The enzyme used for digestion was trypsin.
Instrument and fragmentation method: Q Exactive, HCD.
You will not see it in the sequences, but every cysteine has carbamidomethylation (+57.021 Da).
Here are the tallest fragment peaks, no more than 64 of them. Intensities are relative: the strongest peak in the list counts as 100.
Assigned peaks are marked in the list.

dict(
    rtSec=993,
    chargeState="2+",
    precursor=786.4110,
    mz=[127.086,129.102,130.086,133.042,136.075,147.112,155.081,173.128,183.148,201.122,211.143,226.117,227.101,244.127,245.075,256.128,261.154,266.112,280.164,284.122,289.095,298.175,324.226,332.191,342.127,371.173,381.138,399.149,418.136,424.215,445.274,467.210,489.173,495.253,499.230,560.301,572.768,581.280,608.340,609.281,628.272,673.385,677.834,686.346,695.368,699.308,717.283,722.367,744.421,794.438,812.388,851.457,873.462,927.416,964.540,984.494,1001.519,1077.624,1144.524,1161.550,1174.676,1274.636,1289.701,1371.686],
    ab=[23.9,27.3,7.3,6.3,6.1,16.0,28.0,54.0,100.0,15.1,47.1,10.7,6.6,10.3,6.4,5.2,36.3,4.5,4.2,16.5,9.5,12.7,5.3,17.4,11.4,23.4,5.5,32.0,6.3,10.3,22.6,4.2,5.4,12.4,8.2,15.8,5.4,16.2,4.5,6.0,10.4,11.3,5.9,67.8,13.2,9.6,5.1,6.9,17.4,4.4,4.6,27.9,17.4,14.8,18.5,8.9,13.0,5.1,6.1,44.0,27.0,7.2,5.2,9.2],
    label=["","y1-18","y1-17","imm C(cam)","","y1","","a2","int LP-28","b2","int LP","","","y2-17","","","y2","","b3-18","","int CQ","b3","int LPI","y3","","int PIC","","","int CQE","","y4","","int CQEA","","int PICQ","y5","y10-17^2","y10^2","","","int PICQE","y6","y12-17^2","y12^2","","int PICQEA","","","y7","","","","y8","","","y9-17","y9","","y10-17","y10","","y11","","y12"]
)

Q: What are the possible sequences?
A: SLPICQEALDLANK, probability 99%

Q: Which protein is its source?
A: Beta-ureidopropionase (pyd3, Q964D8, Dictyostelium discoideum), residues 39 to 52.